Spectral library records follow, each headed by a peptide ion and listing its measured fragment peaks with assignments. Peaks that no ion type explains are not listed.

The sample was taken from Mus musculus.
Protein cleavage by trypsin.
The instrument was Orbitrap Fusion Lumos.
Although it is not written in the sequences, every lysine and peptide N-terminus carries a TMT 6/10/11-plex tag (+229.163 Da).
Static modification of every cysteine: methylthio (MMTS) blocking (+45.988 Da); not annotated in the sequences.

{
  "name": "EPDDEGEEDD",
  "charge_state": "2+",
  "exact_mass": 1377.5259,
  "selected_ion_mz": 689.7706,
  "m_z": [102.05,116.03,134.04,159.08,187.07,213.09,217.08,227.07,230.17,231.06,241.08,245.08,249.07,259.09,298.10,316.11,328.11,331.22,359.21,360.10,378.11,456.27,457.16,514.18,571.29,643.22,668.31,686.32,787.37,815.36,844.39,854.37,872.38,973.43,983.41,1001.42,1102.47,1130.47],
  "abundance": [0.30,0.02,0.27,0.08,0.26,0.04,0.03,0.16,0.17,0.10,0.13,0.13,0.32,0.05,0.07,0.04,0.05,0.12,0.61,0.07,0.03,0.03,0.04,0.02,0.37,0.03,0.04,1.00,0.17,0.68,0.04,0.09,0.76,0.34,0.08,0.72,0.11,0.18],
  "ion": ["imm E","y1-H2O","y1","int EG-CO","int EG","int PD","int DE-CO","int DE-H2O","cleaved tag","y2-H2O","int EE-H2O","int DE","y2","int EE","int EGE-H2O","int EGE","int PDD","a1","b1","y3-H2O","y3","b2","int PDDE","int PDDEG","b3","int PDDEGE","b4-H2O","b4","a5","b5","a6","b6-H2O","b6","a7","b7-H2O","b7","a8","b8"]
}
Posterior probability: 99%

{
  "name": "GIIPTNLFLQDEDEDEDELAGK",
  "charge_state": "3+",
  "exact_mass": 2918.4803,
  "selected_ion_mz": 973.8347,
  "m_z": [102.05,120.08,217.08,227.07,230.17,242.15,244.09,245.08,360.10,372.28,376.28,400.28,433.30,485.37,504.33,513.36,617.42,693.45,711.46,746.46,825.50,861.49,910.59,938.59,990.53,1085.66,1105.56,1198.74],
  "abundance": [0.08,0.39,0.07,0.17,0.79,0.09,0.14,0.16,0.08,0.11,0.69,0.37,0.83,0.10,0.62,1.00,0.27,0.09,0.12,0.21,0.60,0.18,0.09,0.50,0.13,0.31,0.11,0.13],
  "ion": ["imm E","imm F","int DE-CO","int DE-H2O","cleaved tag","int LQ","int QD","int DE","int DED","a2","y1","b2","y2","a3","y3","b3","y4","b5-H2O","b5","y5","b6","y6","a7","b7","y7","b8","y8","b9"]
}
Posterior probability: 99%

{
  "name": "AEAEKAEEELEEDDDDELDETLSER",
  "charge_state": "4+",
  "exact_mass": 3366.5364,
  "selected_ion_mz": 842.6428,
  "m_z": [102.05,175.12,199.07,217.08,227.07,230.17,231.06,231.10,241.08,245.08,259.09,304.16,346.09,391.19,430.25,461.12,494.30,504.28,529.82,594.34,605.33,630.33,658.86,716.36,723.38,723.88,734.37,779.92,780.42,831.38,844.44,844.94,849.39,908.96,909.47,962.48,966.48,966.98,1023.99,1024.49,1073.00,1081.50,1082.01,1091.52,1130.51,1139.02,1139.52,1206.55],
  "abundance": [0.12,0.17,0.06,0.09,0.22,0.16,0.11,0.06,0.09,0.21,0.08,0.07,0.17,0.31,0.08,0.07,0.16,0.19,0.14,0.30,0.33,0.07,0.37,0.09,0.99,1.00,0.39,0.47,0.55,0.06,0.54,0.72,0.75,0.27,0.35,0.40,0.32,0.48,0.06,0.12,0.07,0.07,0.17,0.10,0.10,0.09,0.18,0.13],
  "ion": ["imm E","y1","int SE-H2O","int SE","int ED-H2O","cleaved tag","int DD","int ET","int EE-H2O","int ED","int EE","y2","int DDD","y3","b2","int DDDD","b5++","y4","b6++","b7++","y5","b4","b8++","y6-H2O","b9++","b9++ iso1","y6","b10++","b10++ iso1","y7-H2O","b11++","b11++ iso1","y7","b12++","b12++ iso1","y8","b13++","b13++ iso1","b14++","b14++ iso1","b15-NH3++","b15++","b15++ iso1","y9","b16-NH3++","b16++","b16++ iso1","y10"]
}
Posterior probability: 99%

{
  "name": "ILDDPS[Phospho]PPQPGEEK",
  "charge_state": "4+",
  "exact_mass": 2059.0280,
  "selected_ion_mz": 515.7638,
  "m_z": [101.07,102.05,230.17,244.16,284.12,315.26,343.25,376.28,394.72,456.34,487.31,505.32,555.80,571.36,616.35,634.36,673.37,686.39,691.38,788.43],
  "abundance": [0.08,0.18,0.61,0.10,0.15,0.07,0.22,1.00,0.33,0.07,0.32,0.61,0.09,0.21,0.12,0.32,0.10,0.75,0.25,0.17],
  "ion": ["imm Q","imm E","cleaved tag","y2-H2O++","int PGE","a1","b1","y1","y5++","b2","y2-H2O","y2","y8++","b3","y3-H2O","y3","y4-H2O","b4","y4","y5"]
}
Posterior probability: 99%

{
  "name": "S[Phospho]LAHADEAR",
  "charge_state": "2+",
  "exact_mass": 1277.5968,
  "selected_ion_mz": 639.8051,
  "m_z": [110.07,158.09,175.12,230.17,246.16,310.69,357.19,359.68,375.20,397.17,403.72,412.28,452.71,468.24,483.31,490.22,561.26,581.29,590.82,620.37,691.41,698.32,769.36,806.43,882.44,904.41,935.48],
  "abundance": [0.02,0.02,0.09,0.11,0.17,0.02,0.03,0.01,0.13,0.04,0.02,0.05,0.02,0.02,0.03,0.02,0.04,0.02,1.00,0.03,0.01,0.06,0.05,0.09,0.08,0.02,0.06],
  "ion": ["imm H","y1-NH3","y1","cleaved tag","y2","b4-H3PO4++","y3-H2O","b4++","y3","b1","b6-H3PO4++","b2-H3PO4","b6++","b7-H3PO4++","b3-H3PO4","y4","y5","b3","precursor-H3PO4++","b4-H3PO4","b5-H3PO4","y6","y7","b6-H3PO4","y8","b6","b7-H3PO4"]
}
Posterior probability: 99%

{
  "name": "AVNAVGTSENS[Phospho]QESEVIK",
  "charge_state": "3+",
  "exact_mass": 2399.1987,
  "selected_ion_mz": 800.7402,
  "m_z": [102.05,199.07,217.08,230.17,258.11,273.21,301.21,372.28,376.28,400.28,489.36,514.32,557.36,585.36,588.43,656.43,684.42,699.46,717.47,741.45,786.49,804.50,814.50,824.48,842.49,911.51,915.53,929.52,933.54,1030.57,1040.56,1044.58,1058.57,1061.60,1154.60,1172.61,1241.63,1244.66],
  "abundance": [0.04,0.04,0.07,0.31,0.04,0.06,0.11,0.03,0.98,0.16,1.00,0.27,0.13,0.70,0.51,0.11,0.76,0.05,0.23,0.32,0.06,0.55,0.07,0.04,0.29,0.08,0.07,0.16,0.19,0.05,0.06,0.04,0.19,0.04,0.03,0.12,0.04,0.03],
  "ion": ["imm E","int SE-H2O","int SE","cleaved tag","int QE","a1","b1","a2","y1","b2","y2","b3","a4","b4","y3","a5","b5","y4-H2O","y4","b6","y5-H2O","y5","a7","b7-H2O","b7","b8-H2O","y6-H2O","b8","y6","a9","b9-H2O","y7-NH3","b9","y7","b10-H2O","b10","b11-H3PO4","y9-H3PO4"]
}
Posterior probability: 99%